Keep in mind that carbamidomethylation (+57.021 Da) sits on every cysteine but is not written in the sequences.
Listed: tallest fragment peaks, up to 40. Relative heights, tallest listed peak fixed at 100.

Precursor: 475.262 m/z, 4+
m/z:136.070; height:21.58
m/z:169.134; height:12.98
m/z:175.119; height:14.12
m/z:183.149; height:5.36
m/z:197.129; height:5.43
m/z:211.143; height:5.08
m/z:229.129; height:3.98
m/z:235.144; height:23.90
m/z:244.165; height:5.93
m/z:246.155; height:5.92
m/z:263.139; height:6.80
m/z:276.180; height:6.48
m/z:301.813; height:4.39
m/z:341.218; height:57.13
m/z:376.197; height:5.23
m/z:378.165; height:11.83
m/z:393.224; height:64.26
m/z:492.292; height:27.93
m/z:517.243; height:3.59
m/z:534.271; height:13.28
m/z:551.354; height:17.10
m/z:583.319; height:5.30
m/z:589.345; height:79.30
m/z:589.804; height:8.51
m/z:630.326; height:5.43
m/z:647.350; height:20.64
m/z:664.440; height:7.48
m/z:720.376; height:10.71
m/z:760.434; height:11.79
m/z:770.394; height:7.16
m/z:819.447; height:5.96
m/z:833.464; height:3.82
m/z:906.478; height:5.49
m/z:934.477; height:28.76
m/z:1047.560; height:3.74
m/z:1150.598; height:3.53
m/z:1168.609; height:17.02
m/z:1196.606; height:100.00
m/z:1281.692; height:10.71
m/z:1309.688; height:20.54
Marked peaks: PV-CO internal 169.134, y1+ 175.119, PL-CO internal 183.149, PV internal 197.129, PL internal 211.143, y2-NH3+ 229.129, a2+ 235.144, y2+ 246.155, b2+ 263.139, y3-NH3+ 376.197, b3+ 378.165, y3+ 393.224, y4+ 492.292, y5+ 589.345, b10-H2O++ 589.804, b6+ 770.394, a10+ 1168.609, b10+ 1196.606, a11+ 1281.692, b11+ 1309.688
Top hit: YVDVHRPLSEIPVFAR - secure
Matched intensity: 64% | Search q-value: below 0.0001 | Taxon: Sordaria macrospora | Precursor neutral mass: 1897.019 Da | Residues the ladder does not order: Y1-V2, V4-R6, P7-E10
Another precursor seems to contribute: NKYQILLPLPPK/3 at m/z 475.29, with y2+ 244.165, y3+ 341.218, y5+ 551.354, b5+ 647.350, y6+ 664.440, b6+ 760.434

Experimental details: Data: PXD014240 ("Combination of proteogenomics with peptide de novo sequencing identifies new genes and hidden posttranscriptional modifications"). The sample was obtained from Sordaria macrospora. Mycelium ground in liquid nitrogen, buffer extraction, ethanol precipitation, trypsin or GluC digestion; fractionated peptides on Ultimate 3000 nanoLC with Q Exactive HF, or unfractionated on Orbitrap Fusion Lumos for label-free quantification and PRM; PEAKS searches. Sample conditions: strain: R19027 (wild type); genotype: wild type; genome: PRJNA391581; material: mycelium; time: 7 days; medium: BMM liquid medium; method: trypsin digestion, pH 8. Protease: trypsin.